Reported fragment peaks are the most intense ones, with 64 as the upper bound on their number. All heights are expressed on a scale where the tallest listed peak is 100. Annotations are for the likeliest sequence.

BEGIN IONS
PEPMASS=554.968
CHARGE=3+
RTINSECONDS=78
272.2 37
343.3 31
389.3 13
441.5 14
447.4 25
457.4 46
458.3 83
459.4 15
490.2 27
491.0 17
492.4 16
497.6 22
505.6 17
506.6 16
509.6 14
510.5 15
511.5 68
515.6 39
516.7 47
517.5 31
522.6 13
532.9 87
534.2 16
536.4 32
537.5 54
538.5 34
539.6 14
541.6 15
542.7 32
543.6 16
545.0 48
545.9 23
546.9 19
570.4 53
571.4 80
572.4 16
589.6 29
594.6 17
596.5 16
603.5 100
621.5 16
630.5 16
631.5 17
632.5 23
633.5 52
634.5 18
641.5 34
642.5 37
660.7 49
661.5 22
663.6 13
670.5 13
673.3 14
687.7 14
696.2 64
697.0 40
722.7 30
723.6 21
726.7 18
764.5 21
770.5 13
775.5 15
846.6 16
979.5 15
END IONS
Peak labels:
y2+ 272.2
y3+ 343.3
b8++ 447.4
y4+ 458.3
y4+ iso1 459.4
b9++ 511.5
y5+ 571.4
y5+ iso1 572.4
b11++ 603.5
b6+ 633.5
b6+ iso1 634.5
y6+ 642.5
b7+ 764.5
y7+ 770.5
y14++ 775.5
Plausible peptides:
- LHILGVMEQAIN[+0.9840]APR	strong
- LHILGVMEQ[+0.9840]AINAPR	very weak
The doubt is over which residue is modified.
Calculated monoisotopic mass: 1661.8923 Da
Bond coverage: 9 of 14
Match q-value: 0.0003
Order not shown by the fragments: H2-V6, P14-R15

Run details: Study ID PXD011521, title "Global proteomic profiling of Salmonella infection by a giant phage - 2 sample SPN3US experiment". Digestion of the proteins employed trypsin. Measurements were performed with LTQ Orbitrap Velos as the instrument. Fragment tolerance: 0.5 m/z.